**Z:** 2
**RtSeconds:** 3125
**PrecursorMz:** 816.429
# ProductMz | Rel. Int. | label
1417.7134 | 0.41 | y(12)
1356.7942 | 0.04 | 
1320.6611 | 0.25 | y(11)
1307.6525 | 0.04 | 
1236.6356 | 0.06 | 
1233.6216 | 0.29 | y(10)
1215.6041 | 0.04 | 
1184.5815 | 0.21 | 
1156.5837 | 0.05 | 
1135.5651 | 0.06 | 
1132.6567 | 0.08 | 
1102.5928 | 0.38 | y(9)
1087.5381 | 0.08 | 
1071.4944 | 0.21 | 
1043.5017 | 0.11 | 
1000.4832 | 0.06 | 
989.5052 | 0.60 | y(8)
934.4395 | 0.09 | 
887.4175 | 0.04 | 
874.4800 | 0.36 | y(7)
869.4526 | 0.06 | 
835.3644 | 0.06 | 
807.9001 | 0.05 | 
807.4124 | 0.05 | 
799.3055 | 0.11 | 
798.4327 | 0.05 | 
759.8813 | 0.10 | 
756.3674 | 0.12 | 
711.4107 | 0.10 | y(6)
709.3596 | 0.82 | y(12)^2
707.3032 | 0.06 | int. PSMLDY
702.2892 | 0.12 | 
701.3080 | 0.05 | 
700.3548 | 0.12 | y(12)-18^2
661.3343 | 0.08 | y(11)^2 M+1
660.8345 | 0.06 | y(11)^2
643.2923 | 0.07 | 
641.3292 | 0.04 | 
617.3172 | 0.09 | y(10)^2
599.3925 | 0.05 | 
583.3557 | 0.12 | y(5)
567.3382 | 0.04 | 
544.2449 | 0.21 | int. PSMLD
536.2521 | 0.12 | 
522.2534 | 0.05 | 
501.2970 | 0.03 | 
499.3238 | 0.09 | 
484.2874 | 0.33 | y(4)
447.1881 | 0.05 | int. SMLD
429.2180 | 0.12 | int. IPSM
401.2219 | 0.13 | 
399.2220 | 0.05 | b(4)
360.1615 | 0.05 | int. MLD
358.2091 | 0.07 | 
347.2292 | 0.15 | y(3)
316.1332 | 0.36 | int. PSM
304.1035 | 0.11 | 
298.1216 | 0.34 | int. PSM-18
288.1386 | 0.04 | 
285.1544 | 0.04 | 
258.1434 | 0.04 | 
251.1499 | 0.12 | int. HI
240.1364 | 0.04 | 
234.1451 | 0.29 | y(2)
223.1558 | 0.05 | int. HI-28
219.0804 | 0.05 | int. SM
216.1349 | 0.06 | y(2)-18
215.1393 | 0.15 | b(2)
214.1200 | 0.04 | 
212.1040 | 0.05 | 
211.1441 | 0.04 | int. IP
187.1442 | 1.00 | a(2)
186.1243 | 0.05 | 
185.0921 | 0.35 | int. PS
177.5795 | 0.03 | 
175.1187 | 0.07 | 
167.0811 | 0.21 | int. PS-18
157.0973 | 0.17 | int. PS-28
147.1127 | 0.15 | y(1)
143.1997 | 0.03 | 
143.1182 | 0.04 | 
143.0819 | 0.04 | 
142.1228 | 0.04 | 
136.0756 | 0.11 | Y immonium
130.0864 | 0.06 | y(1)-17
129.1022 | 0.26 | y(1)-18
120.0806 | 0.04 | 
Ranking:
#1 TIPSMLDYQVHISK - confident, 99%
PTMs: none | Cleavages seen: 12 of 13 | Stretches of unproven order: T1-I2

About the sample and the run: The sample material stems from Maribacter sp. MAR_2009_72. Cells pelleted, bead-beating lysis, short SDS-PAGE run, in-gel trypsin digestion, C18 desalting; EASY-nLC 1200 with self-packed C18 column, 85 min gradient, Q Exactive HF data-dependent top 15 acquisition, label-free quantification. Recorded for this sample: strain: MAR_2009_72 (DSM 29384); material: cells; medium: HaHa_100V with 0.3 g/L casamino acids; treatment: galactose; dose: 2 g/L; time: harvest at OD600 0.25. Cleaved with trypsin. Instrument and fragmentation method: Q Exactive HF, HCD.